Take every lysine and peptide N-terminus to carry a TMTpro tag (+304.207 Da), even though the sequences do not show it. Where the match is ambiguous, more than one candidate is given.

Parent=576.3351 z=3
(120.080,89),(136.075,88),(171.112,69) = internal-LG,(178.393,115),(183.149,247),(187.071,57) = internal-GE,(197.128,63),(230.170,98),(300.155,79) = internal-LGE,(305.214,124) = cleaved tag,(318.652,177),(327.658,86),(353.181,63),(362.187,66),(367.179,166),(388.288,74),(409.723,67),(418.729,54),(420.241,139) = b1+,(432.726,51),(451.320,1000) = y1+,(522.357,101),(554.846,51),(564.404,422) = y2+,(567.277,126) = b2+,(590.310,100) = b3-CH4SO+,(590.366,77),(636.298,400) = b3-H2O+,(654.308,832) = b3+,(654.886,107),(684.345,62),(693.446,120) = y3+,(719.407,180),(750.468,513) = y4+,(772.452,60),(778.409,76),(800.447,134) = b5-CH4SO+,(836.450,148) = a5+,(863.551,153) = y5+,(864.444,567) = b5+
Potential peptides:
- DM[+15.9949]SPILGELK, probability 99%
Modified residues: oxidation on M2
Elemental formula: C64[13C]14H133N13[15N]4O23S
Calculated monoisotopic mass: 1725.9832 Da
Matched intensity: 69%
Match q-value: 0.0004

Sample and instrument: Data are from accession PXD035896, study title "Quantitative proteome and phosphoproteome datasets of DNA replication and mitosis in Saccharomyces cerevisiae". This sample is of Saccharomyces cerevisiae origin. The study profiles proteome and phosphoproteome changes during S-phase progression and mitotic arrest in budding yeast. Triplicate cultures were synchronized in G1 with alpha factor and released into fresh medium (harvested at 30 and 40 min, early and late S-phase) or into nocodazole (harvested at 90 min, mitotic arrest). Samples were multiplexed with TMT isobaric tags. Recorded for this sample: strain: W303; material: cells; genotype: wild type; medium: YEPD (yeast extract, peptone, glucose); method: TMT isobaric labelling. The digest was prepared with trypsin. The technique used to fragment the peptides was HCD.